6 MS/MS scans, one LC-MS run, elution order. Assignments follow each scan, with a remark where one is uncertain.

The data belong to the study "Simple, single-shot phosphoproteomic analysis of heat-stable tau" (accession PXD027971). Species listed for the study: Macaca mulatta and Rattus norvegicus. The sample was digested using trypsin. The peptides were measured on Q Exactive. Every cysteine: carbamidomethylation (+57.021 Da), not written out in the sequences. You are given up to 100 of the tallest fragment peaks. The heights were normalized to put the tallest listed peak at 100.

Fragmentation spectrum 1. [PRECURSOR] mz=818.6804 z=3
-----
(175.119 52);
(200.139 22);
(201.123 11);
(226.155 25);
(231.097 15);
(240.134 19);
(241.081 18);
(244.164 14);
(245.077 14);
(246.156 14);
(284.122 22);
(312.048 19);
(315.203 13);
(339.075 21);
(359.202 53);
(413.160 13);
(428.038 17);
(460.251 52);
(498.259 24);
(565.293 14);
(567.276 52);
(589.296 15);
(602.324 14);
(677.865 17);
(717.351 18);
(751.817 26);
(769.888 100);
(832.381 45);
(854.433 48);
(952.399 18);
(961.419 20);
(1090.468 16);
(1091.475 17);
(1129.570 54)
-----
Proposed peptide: AAKLS(ph)EGSQPGEEEEDQETPSR
Reliability: moderate, 70%
Alternative assignments: AAKLSEGS(ph)QPGEEEEDQETPSR, very low, 20%
These differ only in where the modification sits.
Protein: Apoptotic chromatin condensation inducer in the nucleus (ACIN1, A0A1D5QZ94)
Neutral mass: 2453.019 Da
Identified fragments, assuming the first:
359.202 y3
460.251 y4
175.119 y1
854.433 b9-H3PO4
832.381 y7
751.817 y13++
200.139 AK internal
284.122 PGE internal
961.419 y8
717.351 y6
952.399 b9
1091.475 b21-H3PO4++
1090.468 y9
589.296 y5
231.097 ET internal
245.077 ED internal

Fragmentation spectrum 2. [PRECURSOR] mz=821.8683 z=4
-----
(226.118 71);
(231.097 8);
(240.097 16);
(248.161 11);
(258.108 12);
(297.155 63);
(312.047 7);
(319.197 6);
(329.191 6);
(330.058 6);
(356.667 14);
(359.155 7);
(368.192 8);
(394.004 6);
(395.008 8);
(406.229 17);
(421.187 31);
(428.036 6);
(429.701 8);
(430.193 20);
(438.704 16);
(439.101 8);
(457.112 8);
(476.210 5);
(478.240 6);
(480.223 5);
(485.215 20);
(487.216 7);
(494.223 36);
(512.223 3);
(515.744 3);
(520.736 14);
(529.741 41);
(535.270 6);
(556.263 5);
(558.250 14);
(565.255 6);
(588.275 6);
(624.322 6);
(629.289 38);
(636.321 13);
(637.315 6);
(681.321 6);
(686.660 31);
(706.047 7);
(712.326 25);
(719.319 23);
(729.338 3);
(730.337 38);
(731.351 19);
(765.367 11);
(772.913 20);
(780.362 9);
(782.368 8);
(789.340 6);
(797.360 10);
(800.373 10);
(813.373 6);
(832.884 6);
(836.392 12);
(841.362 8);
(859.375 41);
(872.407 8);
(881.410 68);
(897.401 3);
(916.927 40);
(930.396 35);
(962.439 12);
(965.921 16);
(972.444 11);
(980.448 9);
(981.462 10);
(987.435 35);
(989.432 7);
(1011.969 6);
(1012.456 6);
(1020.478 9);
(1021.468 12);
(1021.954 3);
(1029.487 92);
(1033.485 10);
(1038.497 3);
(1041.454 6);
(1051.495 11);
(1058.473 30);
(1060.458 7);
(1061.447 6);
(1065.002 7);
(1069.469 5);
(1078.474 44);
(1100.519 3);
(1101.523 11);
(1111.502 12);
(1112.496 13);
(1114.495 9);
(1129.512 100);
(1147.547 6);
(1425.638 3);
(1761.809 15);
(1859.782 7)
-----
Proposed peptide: KGEGDAATEQAAPQAPAS(ph)SEEKAGSAETESATK
Reliability: low, 50%
Alternative assignments: KGEGDAATEQAAPQAPASS(ph)EEKAGSAETESATK, low, 45%; KGEGDAATEQAAPQAPASSEEKAGS(ph)AETESATK, very low, 5%
These differ only in where the modification sits.
Neutral mass: 3283.444 Da
Identified fragments, assuming the first:
1129.512 b12
1029.487 y21-H3PO4++
226.118 PQ internal
881.410 y18-H3PO4++
297.155 b3-H2O
1078.474 y21++
859.375 b9
529.741 b11++
916.927 y19-H3PO4++
629.289 b7
730.337 b8
494.223 b10++
930.396 y18++
987.435 b10
421.187 b9-H2O++
1058.473 b11
712.326 b8-H2O
719.319 y21+++
430.193 b9++
485.215 b10-H2O++
406.229 y4
965.921 y19++
240.097 EQ-H2O internal
1761.809 y18-H3PO4
356.667 b8-H2O++
558.250 b6
520.736 b11-H2O++
1112.496 b12-NH3
636.321 y6
962.439 y10-H2O
258.108 EQ internal
836.392 y8
1111.502 b12-H2O
765.367 y7
1051.495 y11
248.161 y2
1101.523 a12
797.360 precursor-H3PO4++++
1033.485 y11-H2O
980.448 y10
231.097 TE internal
368.192 QAAP internal
841.362 b9-H2O
359.155 TEQ internal
989.432 b30+++
487.216 b5
1065.002 y22-H3PO4++
1859.782 y18
565.255 b12++
832.884 y17-H3PO4++
535.270 y5
1041.454 b11-NH3
319.197 y3
1069.469 y21-H2O++
556.263 b12-H2O++
1100.519 y23-H3PO4++

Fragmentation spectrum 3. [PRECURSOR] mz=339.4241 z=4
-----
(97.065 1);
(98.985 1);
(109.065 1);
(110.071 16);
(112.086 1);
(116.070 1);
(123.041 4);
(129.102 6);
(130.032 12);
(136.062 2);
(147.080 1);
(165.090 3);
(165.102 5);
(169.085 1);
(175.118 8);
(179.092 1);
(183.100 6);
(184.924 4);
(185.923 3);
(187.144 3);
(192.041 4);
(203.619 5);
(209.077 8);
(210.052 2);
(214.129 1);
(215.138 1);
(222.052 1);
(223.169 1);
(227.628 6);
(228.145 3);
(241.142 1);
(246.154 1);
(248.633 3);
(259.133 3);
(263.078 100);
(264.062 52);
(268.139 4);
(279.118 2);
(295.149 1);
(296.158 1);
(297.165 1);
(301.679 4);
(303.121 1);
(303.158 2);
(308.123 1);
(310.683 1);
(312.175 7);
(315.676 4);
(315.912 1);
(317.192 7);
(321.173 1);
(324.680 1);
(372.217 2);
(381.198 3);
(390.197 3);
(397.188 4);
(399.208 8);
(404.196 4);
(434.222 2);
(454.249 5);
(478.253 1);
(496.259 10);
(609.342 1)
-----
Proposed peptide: RAS(ph)HTLLPSHR
Reliability: moderate, 70%
Alternative assignments: RASHT(ph)LLPSHR, very low, 25%
These differ only in where the modification sits.
Protein: Apoptotic chromatin condensation inducer in the nucleus (ACIN1, A0A1D5QZ94)
Neutral mass: 1353.667 Da
Identified fragments, assuming the first:
110.071 imm. H
496.259 y4
175.118 y1
399.208 y3
312.175 y2
268.139 b5-H3PO4++
381.198 y3-H2O
228.145 b2
248.633 y4++
434.222 b4-H3PO4
324.680 b6-H3PO4++
609.342 y5
295.149 y2-NH3
297.165 b3-H3PO4
112.086 imm. R-NH3
478.253 y4-H2O
308.123 b5-H2O++

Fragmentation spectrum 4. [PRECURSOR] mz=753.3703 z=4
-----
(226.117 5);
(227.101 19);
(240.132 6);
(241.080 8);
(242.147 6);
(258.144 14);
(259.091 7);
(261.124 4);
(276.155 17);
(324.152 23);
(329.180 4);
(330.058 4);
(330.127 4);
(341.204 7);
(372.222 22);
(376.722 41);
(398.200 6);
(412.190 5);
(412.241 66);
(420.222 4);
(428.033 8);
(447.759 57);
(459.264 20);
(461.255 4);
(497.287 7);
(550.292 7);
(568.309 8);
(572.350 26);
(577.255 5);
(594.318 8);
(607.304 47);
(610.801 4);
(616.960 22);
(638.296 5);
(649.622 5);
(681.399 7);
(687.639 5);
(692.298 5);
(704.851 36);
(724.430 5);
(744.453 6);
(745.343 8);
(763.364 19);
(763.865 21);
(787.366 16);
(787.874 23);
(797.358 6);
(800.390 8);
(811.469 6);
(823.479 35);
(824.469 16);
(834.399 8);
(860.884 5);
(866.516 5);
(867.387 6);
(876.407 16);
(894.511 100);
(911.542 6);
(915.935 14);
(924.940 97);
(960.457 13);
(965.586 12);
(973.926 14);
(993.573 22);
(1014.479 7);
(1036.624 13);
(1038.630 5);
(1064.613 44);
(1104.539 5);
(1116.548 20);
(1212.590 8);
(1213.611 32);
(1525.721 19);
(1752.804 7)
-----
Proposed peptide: VRPGSALAAAVAPPEPSEPVRDVS(ph)WDEK
Reliability: high, 85%
Alternative assignments: VRPGSALAAAVAPPEPS(ph)EPVRDVSWDEK, very low, 5%
These differ only in where the modification sits.
Mods: phosphorylation on S24
Chemical formula: C129H205N36O45P
Theoretical neutral mass: 3009.4597 Da
Bond coverage: 9 of 27
Protein: G protein-regulated inducer of neurite outgrowth 1 (GPRIN1, H9FPJ5)
Neutral mass: 3009.452 Da
Identified fragments, assuming the first:
894.511 b10
924.940 y16-H3PO4++
412.241 b9++
447.759 b10++
1064.613 b12
376.722 b8++
823.479 b9
324.152 PPE internal
993.573 b11
763.865 y13-H3PO4++ isotope
1116.548 y21-H3PO4++
227.101 PE internal
1525.721 y13-H3PO4
763.364 y13-H3PO4++
276.155 y2
876.407 y15-H3PO4++
973.926 y16++
258.144 y2-H2O
960.457 y17-H3PO4++
1036.624 a12
965.586 a11
1212.590 y10-H3PO4
745.343 y6-H3PO4
341.204 b7++
497.287 b5
681.399 b7
242.147 AAV internal
649.622 y16+++
866.516 a10
577.255 y4
329.180 GSAL internal

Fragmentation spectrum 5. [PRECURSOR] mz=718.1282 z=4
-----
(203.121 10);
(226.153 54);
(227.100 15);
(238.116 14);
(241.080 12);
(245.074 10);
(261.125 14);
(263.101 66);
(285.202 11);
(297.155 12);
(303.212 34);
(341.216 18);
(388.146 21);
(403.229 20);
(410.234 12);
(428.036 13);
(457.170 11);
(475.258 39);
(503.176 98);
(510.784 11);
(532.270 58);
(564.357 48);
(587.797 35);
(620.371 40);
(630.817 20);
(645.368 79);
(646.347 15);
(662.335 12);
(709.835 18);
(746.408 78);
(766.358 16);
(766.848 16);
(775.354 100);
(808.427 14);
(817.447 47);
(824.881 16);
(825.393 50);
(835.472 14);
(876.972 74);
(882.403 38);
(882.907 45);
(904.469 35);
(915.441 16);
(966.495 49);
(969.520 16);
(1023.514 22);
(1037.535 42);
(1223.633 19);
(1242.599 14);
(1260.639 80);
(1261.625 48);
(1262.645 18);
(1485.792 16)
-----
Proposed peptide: KRPS(ph)LPSSPSPGLPKPSATSATLELDR
Reliability: high, 85%
Alternative assignments: something unlisted, very low, 15%
Mods: phosphorylation on S4
Chemical formula: C121H206N35O43P
Theoretical neutral mass: 2868.4746 Da
Bond coverage: 11 of 26
Protein: Transforming growth factor beta-1-induced transcript 1 protein (TGFB1I1, A0A1D5QK16)
Neutral mass: 2868.484 Da
Identified fragments:
1260.639 y12
746.408 y6
876.972 y17++
532.270 y4
564.357 b5-H3PO4
817.447 y7
904.469 y8
630.817 y12++
403.229 y3
915.441 b8-H2O
1485.792 y14
646.347 y19+++
835.472 b8-H3PO4
662.335 b5
285.202 b2

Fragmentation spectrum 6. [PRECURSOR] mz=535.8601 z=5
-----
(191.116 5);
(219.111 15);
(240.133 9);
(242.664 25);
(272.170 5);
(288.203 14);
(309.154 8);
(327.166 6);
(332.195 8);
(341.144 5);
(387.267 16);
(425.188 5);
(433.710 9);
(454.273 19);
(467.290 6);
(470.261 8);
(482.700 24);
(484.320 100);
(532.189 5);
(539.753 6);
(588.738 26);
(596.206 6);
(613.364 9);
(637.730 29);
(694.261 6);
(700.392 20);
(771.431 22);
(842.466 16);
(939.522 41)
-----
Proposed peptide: RRGS(ph)SGS(ph)VDETLFALPAASEPVIR
Reliability: very low, 35%
Alternative assignments: RRGSS(ph)GS(ph)VDETLFALPAASEPVIR, very low, 35%; RRGS(ph)S(ph)GSVDETLFALPAASEPVIR, very low, 25%
These differ only in where the modification sits.
Protein: Reticulon (RTN4, F6UZQ6)
Neutral mass: 2674.264 Da
Identified fragments, assuming the first:
484.320 y4
939.522 y9
637.730 b11-H2O++
242.664 y4++
482.700 b9-H3PO4++
771.431 y7
700.392 y6
387.267 y3
842.466 y8
219.111 FA internal
288.203 y2
613.364 y5
240.133 PAA internal
470.261 y9++
332.195 LFA internal
467.290 y4-NH3
596.206 b10++
694.261 b12-H2O++
327.166 PAAS internal
425.188 b8-H3PO4++
191.116 FA-CO internal
341.144 b6++